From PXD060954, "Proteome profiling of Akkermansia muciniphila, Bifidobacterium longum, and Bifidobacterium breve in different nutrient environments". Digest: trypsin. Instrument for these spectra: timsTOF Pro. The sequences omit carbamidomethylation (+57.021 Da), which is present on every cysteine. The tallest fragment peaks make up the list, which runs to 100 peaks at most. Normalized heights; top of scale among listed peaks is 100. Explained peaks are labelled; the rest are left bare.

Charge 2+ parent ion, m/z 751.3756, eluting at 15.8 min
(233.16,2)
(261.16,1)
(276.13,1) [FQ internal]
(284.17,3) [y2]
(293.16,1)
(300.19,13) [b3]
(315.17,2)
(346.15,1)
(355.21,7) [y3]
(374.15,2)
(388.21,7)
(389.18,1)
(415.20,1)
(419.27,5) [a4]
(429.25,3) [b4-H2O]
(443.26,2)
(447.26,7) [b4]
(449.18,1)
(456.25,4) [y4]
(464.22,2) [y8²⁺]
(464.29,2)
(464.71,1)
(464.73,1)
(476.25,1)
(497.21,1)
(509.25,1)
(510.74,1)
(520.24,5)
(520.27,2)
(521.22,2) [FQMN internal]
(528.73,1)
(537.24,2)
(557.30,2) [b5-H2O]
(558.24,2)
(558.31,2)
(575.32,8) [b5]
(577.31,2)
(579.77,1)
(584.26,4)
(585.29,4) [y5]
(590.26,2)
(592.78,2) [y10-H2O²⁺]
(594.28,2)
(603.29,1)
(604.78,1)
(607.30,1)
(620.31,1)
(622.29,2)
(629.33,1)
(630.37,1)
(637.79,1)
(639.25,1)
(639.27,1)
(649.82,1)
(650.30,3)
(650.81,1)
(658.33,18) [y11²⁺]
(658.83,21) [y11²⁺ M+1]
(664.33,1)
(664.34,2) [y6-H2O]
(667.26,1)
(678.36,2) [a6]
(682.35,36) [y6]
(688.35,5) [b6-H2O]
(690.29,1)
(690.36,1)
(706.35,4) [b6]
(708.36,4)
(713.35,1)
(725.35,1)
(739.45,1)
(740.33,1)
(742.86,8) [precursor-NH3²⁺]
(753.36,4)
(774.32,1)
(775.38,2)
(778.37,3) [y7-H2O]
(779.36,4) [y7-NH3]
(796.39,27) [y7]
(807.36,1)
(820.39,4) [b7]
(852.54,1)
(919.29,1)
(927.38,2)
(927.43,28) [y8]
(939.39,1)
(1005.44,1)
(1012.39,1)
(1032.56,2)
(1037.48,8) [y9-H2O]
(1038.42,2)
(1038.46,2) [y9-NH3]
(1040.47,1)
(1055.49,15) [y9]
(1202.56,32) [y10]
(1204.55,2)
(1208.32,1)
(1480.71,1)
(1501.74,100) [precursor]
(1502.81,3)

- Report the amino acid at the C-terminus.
  Lysine [K].

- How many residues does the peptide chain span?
  Residue count: 13.

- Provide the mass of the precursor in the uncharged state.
  Computed: 1500.737 Da. Method: (m/z − 1.00728) × 2.

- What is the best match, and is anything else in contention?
  SVLFQMNPETAHK
Confidence: almost certain, 99%

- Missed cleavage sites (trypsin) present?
  Missed sites: 0.